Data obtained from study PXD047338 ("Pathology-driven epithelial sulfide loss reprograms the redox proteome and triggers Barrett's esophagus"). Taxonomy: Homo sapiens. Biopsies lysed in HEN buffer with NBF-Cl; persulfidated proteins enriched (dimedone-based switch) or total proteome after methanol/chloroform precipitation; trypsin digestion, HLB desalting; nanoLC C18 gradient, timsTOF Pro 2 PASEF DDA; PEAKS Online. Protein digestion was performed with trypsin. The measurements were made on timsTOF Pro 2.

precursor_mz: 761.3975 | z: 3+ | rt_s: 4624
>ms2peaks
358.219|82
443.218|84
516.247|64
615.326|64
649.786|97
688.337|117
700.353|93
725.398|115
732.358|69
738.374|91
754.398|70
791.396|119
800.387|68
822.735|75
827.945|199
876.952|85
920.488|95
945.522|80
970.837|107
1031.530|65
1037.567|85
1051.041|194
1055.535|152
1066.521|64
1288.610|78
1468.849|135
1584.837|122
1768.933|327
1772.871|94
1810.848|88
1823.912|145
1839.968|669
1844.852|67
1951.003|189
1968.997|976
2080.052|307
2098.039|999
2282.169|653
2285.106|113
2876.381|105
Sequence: ALEEANADLEVKIRDW[+31.9898]HLK (35%) / something else (65%)
Neutral mass: 2281.171 Da
Fragment assignments: 2098.04 (y(17)), 1969.00 (y(16)), 1839.97 (y(15)), 2282.17 (parent), 1768.93 (y(14)), 2080.05 (y(17)-18), 827.95 (y(13)^2+), 1951.00 (y(16)-18), 1468.85 (y(11)), 920.49 (y(15)^2+), 443.22 (b(4)), 615.33 (y(4))